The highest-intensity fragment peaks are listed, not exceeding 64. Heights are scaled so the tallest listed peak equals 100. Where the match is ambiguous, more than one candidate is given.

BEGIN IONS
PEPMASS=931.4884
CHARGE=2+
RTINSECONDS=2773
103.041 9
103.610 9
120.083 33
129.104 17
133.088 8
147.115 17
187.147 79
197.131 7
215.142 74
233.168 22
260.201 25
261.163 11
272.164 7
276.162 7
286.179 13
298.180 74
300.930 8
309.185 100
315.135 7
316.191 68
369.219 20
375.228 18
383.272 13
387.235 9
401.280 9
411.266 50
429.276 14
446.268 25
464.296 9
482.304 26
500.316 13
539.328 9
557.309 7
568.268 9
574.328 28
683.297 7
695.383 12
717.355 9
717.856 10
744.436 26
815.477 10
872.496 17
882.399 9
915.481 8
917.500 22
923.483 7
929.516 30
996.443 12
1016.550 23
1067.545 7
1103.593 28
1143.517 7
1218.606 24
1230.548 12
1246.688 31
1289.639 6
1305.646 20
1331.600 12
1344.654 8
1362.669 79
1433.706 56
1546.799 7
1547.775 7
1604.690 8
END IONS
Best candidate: TLTIAGSDSSGGAGIQADLK
Probability correct: 98%
Monoisotopic mass: 1860.9429 Da
Intensity explained: 67%
Backbone bonds with an ion: 17 of 19
Precursor neutral mass: 1860.962 Da
Explained peaks: 1362.669 y15, 187.147 a2, 215.142 b2, 298.180 b3-H2O, 316.191 b3, 1433.706 y16, 411.266 b4-H2O, 929.516 y10, 1103.593 y12, 574.328 y5, 482.304 b5-H2O, 744.436 y7, 446.268 y4, 260.201 y2, 1218.606 y13, 1016.550 y11, 1305.646 y14, 375.228 y3, 147.115 y1, 872.496 y9, 129.104 y1-H2O, 429.276 b4, 500.316 b5, 286.179 int(TIA), 717.856 y16^2+i, 815.477 y8, 539.328 b6-H2O, 401.280 a4, 717.355 y16^2, 1344.654 y15-H2O, 197.131 b2-H2O, 1546.799 y17, 315.135 int(QAD)

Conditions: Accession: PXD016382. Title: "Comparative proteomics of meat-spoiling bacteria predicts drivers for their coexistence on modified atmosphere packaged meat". Sample conditions: material: bacterial cells; medium: meat simulation medium; time: exponential growth phase. The protease here was trypsin. Instrument: Q Exactive HF-X; fragmentation: HCD.